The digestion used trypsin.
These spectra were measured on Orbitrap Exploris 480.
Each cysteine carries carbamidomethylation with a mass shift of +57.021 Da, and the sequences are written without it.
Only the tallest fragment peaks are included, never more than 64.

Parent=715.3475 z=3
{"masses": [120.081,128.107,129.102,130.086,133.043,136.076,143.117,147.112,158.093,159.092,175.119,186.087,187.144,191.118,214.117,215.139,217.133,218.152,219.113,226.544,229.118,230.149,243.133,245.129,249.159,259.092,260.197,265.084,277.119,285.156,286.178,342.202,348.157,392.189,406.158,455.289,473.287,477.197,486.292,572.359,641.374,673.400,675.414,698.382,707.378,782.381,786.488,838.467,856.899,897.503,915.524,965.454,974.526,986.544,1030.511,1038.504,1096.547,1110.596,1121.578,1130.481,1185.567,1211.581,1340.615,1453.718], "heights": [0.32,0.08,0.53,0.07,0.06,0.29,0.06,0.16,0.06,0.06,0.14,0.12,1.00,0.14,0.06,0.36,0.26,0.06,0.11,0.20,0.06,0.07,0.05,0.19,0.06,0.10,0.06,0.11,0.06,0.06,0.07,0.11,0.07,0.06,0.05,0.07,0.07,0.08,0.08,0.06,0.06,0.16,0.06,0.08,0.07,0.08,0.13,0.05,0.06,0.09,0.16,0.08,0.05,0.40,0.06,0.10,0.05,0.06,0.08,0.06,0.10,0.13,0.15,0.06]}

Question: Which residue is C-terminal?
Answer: Residue: lysine (K).

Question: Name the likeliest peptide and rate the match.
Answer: TIAFEEIEDEEYAKDTLK - 0.99

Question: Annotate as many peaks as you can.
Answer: 147.112 = y1; 260.197 = y2; 675.414 = y6; 838.467 = y7; 1096.547 = y9; 1211.581 = y10; 1340.615 = y11; 1453.718 = y12; 965.454 = y16^2; 215.139 = b2; 286.178 = b3; 129.102 = y1-H2O; 130.086 = y1-NH3; 187.144 = a2; 348.157 = int AFE; 406.158 = int FEE; 477.197 = int AFEE; 120.081 = immonium F; 136.076 = immonium Y

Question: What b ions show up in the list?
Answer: b2 and b3.

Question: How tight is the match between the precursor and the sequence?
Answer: Compared with the calculated m/z (715.3476), the error amounts to -0.1 ppm.